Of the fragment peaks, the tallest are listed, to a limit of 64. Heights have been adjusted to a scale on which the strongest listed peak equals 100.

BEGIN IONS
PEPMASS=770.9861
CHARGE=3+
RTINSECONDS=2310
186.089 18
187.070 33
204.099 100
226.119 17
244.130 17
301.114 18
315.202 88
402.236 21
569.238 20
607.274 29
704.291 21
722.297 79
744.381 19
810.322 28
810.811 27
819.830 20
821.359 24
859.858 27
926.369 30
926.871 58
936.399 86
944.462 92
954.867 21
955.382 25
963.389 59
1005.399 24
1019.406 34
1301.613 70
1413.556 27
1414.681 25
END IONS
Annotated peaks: 204.099 (y2) | 244.130 (b2) | 607.274 (b5) | 722.297 (b6) | 821.359 (b7) | 936.399 (b8) | 1413.556 (b12) | 926.369 (b16++) | 954.867 (b17++) | 186.089 (y2-H2O) | 187.070 (y2-NH3) | 226.119 (b2-H2O) | 704.291 (b6-H2O) | 1005.399 (b9-H2O) | 810.322 (b14-H2O++) | 810.811 (b14-NH3++) | 859.858 (b15-H2O++) | 301.114 (DGQ internal) | 926.871 (b16++ isotope)
What it could be:
- KDFTDDVDSC(+57.02)ETHSVDGQAAN, probability 0.90
Elemental formula: C92H139N27O41S; Calculated mass: 2309.9342 Da; Intensity explained: 59%; Backbone bonds with an ion: 9 of 20; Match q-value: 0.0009; From protein: Metalloendopeptidase (DPMN_149958, A0A9D4FCS7); Organism: Dreissena polymorpha; Cleavage: one end was not made by the enzyme; Residues the ladder does not order: K1-D2, F3-D5, S9-T12, H13-D16, Q18-A19, A20-N21

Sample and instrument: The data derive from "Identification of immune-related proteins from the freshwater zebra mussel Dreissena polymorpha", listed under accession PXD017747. The sample analysed here came from Dreissena polymorpha. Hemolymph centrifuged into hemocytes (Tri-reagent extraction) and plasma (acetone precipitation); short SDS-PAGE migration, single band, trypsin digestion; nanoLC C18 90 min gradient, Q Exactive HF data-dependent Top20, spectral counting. Proteins were digested with trypsin. Tandem mass spectra were obtained on Q Exactive HF.